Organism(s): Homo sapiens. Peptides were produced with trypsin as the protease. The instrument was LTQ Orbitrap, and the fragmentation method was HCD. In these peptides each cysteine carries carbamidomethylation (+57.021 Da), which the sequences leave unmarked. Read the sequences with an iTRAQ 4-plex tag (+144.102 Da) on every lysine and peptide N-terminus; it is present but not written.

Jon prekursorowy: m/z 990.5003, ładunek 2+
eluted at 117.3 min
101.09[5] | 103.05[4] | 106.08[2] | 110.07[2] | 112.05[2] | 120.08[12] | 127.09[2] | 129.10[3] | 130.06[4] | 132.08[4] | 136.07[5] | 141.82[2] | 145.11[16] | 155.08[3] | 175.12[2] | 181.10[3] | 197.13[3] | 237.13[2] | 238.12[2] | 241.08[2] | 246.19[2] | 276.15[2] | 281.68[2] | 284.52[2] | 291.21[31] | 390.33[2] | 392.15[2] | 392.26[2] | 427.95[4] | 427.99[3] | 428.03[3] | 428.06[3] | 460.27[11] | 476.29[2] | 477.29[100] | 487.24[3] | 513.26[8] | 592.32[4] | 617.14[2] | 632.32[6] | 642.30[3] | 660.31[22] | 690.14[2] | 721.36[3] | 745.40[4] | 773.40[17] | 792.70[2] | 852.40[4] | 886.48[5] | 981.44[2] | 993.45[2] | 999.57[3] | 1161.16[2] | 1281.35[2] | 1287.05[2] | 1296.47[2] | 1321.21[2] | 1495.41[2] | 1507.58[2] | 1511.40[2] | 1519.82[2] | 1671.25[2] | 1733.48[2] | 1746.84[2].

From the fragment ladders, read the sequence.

The precursor's neutral mass is 1978.986 Da, given m/z 990.5003 and charge 2+.

Start at 19.018 (water plus a proton) and follow the y series from the C-terminus:
y1 291.21: +272.19 = K(+144.10)
y2 477.29: +186.08 = W
y3 592.32: +115.03 = D
y4 721.36: +129.04 = E
y5 852.40: +131.04 = M
y6 981.44: +129.04 = E
Taking the last y ion from MH+ leaves 998.55 = a gap (residues unknown)

Starting from a proton (1.007), the b series reads from the N-terminus:
b1 276.15: +275.14 = M with the terminal +144.10
b? 660.31: +384.16 = a gap (residues unknown)
b? 773.40: +113.09 = L/I
b? 886.48: +113.08 = L/I
b? 999.57: +113.09 = L/I

These steps get as far as M[384.16 Da]LLLEMEDWK, leaving the gaps open. Leu and Ile weigh the same, so both are written L.

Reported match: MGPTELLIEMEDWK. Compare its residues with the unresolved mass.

Gap 384.16 -> GPTE (384.164)
The peptide's calculated mass is 1978.999 Da.

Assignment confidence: near certain
Matched peaks: 127.09 [int. GP-CO], 145.11 [intact tag], 155.08 [int. GP], 276.15 [b1], 291.21 [y1], 460.27 [y2-NH3], 477.29 [y2], 513.26 [b4-H2O], 592.32 [y3], 632.32 [a5], 642.30 [b5-H2O], 660.31 [b5], 721.36 [y4], 745.40 [a6], 773.40 [b6], 852.40 [y5], 886.48 [b7], 981.44 [y6], 999.57 [b8]